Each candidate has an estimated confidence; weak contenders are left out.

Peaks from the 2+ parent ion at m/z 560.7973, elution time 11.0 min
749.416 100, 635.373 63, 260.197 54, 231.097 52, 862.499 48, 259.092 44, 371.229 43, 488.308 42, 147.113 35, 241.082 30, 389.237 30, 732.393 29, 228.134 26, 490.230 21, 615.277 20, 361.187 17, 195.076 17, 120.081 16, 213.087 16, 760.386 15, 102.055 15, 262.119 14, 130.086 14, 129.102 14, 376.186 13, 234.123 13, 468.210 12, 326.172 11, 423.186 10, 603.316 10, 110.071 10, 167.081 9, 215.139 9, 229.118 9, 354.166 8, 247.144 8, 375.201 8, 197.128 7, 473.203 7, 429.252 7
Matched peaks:
147.113 y1 +K
260.197 y2 +I
389.237 y3 +E
488.308 y4 +V
635.373 y5 +F
749.416 y6 +N
862.499 y7 +I
259.092 b2 +EE
129.102 y1-18
130.086 y1-17
371.229 y3-18
732.393 y6-17
241.082 b2-18
354.166 b3-18
468.210 b4-18
615.277 b5-18
102.055 a1
231.097 a2
228.134 int. IN
229.118 int. VE
234.123 int. NF-28
247.144 int. FV
262.119 int. NF
361.187 int. NFV
375.201 int. INF
376.186 int. FVE
490.230 int. NFVE
120.081 imm. F
Proposed peptide: EEINFVEIK (very strong, 99%)
Monoisotopic mass: 1119.5812 Da | Explained intensity: 86% | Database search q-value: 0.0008

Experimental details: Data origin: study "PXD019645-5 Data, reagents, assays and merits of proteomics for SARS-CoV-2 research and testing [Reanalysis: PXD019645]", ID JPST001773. Peptides were produced with trypsin as the protease. The spectra were recorded on Orbitrap Fusion Lumos.